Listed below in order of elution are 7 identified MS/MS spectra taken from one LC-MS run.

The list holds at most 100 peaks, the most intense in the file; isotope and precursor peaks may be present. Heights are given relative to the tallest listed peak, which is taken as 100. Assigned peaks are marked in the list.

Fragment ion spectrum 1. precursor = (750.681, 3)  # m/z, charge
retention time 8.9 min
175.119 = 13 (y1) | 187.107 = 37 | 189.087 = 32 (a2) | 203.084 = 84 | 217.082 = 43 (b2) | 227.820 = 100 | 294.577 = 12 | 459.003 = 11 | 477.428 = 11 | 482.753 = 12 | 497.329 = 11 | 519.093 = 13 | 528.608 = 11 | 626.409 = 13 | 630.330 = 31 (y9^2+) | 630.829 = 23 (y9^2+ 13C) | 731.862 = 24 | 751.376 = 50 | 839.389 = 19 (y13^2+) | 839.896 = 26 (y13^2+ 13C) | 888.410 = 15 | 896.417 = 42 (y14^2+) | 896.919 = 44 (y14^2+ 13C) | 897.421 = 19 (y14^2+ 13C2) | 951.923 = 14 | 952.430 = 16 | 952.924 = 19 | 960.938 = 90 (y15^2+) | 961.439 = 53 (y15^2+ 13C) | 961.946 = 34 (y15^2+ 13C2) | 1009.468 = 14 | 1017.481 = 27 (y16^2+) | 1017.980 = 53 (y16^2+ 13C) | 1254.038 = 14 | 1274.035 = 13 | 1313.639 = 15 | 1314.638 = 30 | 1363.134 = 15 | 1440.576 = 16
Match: SEIENTDSDWDREKLQER, 0.90

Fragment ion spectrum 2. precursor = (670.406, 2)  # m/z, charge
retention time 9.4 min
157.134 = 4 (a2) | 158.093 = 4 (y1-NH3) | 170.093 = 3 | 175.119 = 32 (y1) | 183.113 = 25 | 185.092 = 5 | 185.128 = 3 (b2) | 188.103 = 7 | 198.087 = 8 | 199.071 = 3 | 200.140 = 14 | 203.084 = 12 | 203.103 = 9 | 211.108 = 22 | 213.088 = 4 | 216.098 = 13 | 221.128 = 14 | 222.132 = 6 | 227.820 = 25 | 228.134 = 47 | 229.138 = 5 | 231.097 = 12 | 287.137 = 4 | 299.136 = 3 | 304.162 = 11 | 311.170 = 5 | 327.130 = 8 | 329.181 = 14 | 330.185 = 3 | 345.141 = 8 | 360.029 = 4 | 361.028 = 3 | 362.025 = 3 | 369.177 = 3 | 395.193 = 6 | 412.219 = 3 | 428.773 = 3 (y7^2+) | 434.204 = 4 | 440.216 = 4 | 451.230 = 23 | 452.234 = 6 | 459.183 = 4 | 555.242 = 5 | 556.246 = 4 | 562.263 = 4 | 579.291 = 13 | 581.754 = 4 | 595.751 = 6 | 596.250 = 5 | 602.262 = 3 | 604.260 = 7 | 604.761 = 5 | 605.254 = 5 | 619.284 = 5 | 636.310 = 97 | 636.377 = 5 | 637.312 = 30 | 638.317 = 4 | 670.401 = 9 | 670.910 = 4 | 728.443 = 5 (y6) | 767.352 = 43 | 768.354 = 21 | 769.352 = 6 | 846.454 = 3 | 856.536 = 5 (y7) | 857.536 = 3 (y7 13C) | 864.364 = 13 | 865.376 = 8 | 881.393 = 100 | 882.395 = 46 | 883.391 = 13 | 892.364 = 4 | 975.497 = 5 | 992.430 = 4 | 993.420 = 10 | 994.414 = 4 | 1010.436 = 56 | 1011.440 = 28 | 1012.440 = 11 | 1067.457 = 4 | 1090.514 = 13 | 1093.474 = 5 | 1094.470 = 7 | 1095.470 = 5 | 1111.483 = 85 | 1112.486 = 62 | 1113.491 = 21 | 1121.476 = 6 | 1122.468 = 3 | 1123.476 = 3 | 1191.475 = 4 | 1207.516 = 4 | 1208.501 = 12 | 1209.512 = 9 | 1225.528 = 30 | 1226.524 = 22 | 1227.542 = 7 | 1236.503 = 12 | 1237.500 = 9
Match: AIAEVKQAILQR, 0.90
Probably co-isolated: INTENMGQFER, 2+, precursor 669.81. Ions: b2 228.134, y2 304.162, b3 329.181, y3 451.230, y4 579.291, y5 636.310, y6 767.352, y7 881.393, y8 1010.436, y9 1111.483, y10 1225.528

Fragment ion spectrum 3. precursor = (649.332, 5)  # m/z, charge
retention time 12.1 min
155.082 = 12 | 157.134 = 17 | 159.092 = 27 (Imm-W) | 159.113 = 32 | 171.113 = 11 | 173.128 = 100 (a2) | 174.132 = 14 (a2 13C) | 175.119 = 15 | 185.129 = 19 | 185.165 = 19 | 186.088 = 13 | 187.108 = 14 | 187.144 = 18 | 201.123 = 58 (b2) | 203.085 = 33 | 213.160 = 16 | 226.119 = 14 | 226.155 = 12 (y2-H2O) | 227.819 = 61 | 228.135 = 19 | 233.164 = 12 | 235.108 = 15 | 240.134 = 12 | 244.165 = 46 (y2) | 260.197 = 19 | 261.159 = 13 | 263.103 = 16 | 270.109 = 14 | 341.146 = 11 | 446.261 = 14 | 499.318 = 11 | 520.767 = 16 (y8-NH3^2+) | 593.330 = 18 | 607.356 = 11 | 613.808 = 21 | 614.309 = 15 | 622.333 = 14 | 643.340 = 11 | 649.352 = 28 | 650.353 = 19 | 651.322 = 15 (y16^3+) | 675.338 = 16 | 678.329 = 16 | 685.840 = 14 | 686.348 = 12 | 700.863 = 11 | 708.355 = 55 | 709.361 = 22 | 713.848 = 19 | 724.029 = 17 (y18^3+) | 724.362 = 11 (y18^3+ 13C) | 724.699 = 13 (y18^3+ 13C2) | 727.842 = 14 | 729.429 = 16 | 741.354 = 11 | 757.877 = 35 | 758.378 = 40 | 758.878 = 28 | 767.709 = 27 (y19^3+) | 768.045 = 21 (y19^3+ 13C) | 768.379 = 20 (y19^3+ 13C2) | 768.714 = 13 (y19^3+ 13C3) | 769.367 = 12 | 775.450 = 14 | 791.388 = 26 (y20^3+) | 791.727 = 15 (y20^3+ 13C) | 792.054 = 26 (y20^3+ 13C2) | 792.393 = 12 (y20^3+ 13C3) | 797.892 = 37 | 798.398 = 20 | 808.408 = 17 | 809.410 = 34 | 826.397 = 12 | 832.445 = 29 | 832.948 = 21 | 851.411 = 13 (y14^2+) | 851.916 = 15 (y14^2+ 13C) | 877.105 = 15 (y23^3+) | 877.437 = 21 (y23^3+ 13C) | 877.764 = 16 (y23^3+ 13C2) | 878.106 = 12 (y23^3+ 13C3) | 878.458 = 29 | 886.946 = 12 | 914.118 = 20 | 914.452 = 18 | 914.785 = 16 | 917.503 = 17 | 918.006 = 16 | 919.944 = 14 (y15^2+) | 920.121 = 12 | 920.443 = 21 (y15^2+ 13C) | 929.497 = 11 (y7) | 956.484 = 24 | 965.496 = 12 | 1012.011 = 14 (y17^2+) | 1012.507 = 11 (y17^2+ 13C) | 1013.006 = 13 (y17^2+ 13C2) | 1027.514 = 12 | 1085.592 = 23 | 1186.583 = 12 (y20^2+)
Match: SLVSVQGSLAMFAIHHYGSEAQKEEWLPK, 0.90

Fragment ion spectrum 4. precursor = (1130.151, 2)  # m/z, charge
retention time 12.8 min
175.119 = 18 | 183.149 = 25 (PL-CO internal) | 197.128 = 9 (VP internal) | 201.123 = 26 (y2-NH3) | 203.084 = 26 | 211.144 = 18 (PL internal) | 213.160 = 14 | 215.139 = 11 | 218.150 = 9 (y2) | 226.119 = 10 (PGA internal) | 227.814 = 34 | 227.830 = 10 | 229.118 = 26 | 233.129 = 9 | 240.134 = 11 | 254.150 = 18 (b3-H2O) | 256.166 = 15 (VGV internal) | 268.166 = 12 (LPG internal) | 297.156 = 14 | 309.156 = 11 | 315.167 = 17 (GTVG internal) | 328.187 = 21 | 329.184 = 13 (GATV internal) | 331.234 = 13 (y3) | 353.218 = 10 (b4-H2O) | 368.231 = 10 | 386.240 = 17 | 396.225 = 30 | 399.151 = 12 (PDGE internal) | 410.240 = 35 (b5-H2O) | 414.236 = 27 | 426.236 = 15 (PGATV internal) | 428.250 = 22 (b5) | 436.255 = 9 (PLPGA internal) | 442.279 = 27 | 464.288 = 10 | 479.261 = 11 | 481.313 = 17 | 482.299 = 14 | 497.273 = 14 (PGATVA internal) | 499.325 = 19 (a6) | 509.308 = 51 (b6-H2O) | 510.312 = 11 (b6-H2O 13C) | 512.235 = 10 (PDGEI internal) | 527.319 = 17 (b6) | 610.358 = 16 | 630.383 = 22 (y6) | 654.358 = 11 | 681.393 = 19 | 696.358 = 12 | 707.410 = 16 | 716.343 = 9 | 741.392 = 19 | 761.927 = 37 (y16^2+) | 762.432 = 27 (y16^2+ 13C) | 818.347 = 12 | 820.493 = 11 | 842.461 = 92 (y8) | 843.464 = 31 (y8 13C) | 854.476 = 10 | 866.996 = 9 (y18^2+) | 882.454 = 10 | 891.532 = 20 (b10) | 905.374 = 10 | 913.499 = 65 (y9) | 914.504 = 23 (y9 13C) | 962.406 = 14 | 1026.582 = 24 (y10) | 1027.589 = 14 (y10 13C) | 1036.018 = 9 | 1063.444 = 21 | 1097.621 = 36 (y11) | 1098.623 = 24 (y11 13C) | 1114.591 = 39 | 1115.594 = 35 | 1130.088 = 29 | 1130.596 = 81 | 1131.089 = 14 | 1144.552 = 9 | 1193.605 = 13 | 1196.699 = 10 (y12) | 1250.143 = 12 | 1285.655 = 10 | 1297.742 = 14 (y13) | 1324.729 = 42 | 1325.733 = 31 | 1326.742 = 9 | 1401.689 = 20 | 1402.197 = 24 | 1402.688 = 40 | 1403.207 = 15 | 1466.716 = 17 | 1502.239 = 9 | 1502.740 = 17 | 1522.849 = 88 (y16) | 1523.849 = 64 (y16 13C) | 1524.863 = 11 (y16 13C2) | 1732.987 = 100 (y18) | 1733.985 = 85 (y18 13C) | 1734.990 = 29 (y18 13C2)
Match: IGTVGVPLPGATVAIAPDGEILAK, 0.99

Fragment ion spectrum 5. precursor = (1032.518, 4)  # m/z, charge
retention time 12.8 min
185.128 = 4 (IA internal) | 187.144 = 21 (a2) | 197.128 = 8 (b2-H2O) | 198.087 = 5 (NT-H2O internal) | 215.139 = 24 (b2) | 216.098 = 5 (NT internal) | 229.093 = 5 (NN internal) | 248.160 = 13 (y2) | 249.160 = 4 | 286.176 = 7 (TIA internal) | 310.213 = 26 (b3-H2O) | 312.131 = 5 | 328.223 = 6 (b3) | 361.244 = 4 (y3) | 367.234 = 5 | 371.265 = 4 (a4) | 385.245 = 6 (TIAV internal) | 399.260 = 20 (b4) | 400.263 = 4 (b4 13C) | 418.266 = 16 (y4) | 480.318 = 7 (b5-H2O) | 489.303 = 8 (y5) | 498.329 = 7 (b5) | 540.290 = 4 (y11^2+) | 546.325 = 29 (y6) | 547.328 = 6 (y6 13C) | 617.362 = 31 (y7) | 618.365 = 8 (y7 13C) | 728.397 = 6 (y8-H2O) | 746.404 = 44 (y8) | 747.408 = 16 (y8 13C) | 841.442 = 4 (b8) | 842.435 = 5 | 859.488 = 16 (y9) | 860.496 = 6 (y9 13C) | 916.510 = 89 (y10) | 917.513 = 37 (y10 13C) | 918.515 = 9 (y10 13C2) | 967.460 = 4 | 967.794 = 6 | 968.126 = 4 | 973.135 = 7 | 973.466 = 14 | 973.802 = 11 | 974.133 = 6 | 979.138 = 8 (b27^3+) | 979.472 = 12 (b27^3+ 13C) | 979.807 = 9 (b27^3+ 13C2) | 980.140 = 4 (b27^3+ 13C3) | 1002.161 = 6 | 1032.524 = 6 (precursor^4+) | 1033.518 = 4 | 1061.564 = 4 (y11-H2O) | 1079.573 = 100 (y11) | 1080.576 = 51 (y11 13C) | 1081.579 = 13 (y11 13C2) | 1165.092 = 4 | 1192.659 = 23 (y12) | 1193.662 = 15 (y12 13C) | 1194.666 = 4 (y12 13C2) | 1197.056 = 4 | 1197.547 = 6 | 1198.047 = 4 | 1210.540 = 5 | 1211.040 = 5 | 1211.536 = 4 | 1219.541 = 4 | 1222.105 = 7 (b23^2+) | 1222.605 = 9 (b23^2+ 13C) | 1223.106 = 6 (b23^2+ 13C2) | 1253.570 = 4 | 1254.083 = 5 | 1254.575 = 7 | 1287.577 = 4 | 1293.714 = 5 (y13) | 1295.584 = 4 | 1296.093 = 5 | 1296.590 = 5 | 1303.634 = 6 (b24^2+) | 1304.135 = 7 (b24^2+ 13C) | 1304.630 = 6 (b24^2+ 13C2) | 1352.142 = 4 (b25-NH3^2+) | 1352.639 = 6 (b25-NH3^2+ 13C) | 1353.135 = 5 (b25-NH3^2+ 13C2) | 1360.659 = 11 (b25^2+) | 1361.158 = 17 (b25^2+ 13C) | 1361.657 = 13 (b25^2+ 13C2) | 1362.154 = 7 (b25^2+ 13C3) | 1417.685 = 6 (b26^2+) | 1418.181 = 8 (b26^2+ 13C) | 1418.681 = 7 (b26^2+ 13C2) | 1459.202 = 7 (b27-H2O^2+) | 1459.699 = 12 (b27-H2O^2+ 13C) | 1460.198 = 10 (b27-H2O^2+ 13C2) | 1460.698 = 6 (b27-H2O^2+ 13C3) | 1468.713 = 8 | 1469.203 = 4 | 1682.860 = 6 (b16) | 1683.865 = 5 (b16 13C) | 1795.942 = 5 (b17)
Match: LTIAVNNDSPAKTIEDLKTMGDDYNNTLYGIEAGAGLTK, 0.99

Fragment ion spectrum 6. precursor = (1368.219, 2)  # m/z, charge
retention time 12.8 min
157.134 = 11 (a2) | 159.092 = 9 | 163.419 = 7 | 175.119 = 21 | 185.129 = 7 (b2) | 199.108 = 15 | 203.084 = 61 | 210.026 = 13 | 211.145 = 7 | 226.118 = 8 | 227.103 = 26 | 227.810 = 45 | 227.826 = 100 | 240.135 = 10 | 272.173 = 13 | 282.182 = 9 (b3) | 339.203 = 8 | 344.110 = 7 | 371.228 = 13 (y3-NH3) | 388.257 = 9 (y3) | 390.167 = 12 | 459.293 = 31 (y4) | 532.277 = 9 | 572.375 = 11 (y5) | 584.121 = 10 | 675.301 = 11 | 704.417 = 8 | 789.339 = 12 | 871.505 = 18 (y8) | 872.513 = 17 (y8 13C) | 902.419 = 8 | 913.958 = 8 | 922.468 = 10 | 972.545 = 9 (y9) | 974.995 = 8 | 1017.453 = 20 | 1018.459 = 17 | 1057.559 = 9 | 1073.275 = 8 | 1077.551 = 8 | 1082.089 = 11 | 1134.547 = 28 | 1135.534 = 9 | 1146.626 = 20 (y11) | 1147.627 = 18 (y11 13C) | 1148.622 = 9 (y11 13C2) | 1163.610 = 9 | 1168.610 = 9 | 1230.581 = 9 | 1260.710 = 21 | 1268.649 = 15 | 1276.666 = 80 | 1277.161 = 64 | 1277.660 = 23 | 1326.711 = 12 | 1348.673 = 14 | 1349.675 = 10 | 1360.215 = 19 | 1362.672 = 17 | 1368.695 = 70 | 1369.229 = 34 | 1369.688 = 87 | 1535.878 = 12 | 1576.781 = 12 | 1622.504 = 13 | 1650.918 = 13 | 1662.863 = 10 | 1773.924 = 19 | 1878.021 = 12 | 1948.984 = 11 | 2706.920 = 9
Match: AIPEYGLDNIDFKISSTPAMLAQLK, 0.90

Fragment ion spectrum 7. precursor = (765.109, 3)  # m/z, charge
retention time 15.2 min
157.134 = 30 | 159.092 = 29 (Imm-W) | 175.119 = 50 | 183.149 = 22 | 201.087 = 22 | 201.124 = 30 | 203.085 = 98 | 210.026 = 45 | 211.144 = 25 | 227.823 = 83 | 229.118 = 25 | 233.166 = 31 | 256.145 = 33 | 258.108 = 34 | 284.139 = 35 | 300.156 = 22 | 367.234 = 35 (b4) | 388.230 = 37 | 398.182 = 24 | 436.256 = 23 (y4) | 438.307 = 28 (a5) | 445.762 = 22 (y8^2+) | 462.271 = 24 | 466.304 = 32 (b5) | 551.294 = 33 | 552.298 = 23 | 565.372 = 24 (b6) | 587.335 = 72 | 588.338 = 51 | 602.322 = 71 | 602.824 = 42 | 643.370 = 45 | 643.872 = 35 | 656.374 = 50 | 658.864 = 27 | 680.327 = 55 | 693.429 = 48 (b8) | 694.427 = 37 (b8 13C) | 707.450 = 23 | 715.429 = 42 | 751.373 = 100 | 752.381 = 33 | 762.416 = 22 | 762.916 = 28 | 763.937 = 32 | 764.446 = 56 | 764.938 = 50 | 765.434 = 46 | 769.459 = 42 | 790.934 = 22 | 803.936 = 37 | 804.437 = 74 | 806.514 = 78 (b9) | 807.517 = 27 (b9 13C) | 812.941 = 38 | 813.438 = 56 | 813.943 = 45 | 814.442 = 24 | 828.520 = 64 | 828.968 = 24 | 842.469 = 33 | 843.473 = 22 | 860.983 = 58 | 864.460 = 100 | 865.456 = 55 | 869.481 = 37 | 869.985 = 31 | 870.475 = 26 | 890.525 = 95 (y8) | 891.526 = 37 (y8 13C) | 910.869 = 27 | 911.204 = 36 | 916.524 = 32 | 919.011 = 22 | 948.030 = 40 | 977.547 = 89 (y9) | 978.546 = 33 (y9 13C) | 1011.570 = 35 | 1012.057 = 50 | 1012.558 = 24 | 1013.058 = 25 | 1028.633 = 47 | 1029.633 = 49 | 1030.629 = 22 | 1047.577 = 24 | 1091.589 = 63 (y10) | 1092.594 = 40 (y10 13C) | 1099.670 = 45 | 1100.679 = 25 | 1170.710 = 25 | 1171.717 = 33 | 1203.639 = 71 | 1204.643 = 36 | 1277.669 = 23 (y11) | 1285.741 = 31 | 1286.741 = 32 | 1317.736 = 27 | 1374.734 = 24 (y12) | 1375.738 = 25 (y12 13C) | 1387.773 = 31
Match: VPLGVVAGILPWNSPLMIAAFK, 0.99

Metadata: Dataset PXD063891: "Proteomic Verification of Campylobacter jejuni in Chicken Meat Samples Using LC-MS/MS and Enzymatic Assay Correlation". Bacterial colonies isolated from retail chicken meat, screened with a chromogenic hippuricase assay for Campylobacter jejuni, were analysed by shotgun proteomics to verify species identity. Isolates with both positive and negative enzymatic results were included. Colonies lysed in urea or SDS loading buffer with heat, short SDS-PAGE stacking into one band, in-gel trypsin digestion, desalting; nanoLC C18 20-min gradient, Orbitrap Exploris 240 positive mode DDA. Experimental condition: material: bacterial colonies isolated from retail chicken meat; medium: selective agar, microaerobic, 37 °C; extract: whole-cell lysate, in-gel trypsin digest. The protease used was trypsin. Note that the instrument was Orbitrap Exploris 240.